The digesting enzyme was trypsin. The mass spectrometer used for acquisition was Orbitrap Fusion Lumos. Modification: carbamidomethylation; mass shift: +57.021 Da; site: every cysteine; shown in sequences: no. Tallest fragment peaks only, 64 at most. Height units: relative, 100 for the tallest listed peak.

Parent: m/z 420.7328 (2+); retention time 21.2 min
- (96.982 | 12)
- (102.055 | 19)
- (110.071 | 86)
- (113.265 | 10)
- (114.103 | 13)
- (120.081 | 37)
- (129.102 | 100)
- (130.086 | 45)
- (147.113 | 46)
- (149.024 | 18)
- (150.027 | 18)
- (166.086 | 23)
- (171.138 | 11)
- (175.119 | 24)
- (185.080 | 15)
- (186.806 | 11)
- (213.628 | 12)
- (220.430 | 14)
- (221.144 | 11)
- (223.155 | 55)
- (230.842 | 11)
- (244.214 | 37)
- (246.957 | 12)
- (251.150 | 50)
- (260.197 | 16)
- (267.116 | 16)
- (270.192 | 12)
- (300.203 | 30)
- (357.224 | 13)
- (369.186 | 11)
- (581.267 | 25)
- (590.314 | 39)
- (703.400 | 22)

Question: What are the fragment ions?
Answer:
  102.06 Imm-E
  110.07 Imm-H
  129.10 y1-H2O
  130.09 y1-NH3
  147.11 y1
  223.16 a2
  251.15 b2
  260.20 y2
  581.27 b5
  590.31 y5
  703.40 y6

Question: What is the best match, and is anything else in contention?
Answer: HLSENLK
Est. probability: 95%